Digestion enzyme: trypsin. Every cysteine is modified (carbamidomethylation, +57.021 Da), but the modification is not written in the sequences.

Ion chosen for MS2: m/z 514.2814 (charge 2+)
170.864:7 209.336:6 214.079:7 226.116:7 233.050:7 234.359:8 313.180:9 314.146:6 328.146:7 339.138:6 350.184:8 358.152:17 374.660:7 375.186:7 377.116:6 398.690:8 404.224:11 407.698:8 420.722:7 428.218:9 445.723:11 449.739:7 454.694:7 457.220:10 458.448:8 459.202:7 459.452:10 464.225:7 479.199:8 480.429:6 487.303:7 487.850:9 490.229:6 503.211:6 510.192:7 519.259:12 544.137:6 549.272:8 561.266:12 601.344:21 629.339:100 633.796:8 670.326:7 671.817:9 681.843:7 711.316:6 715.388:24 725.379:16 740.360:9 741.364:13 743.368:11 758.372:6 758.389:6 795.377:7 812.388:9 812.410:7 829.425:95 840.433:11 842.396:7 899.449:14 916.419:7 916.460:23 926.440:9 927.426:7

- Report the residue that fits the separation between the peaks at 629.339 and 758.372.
  The two peaks differ by 129.033; this matches glutamate (E), residue mass 129.043.

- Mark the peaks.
  y3 404.22, y5 629.34, b7 725.38, y6-H2O 740.36, y6-NH3 741.36, y6 758.37, y7-NH3 812.39, y7 829.43

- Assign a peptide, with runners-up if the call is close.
  VVAEPQTQR, 99%

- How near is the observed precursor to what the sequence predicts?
  Calculated m/z: 514.2802; error: +2.4 ppm.

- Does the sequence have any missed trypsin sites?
  Missed cleavages: none.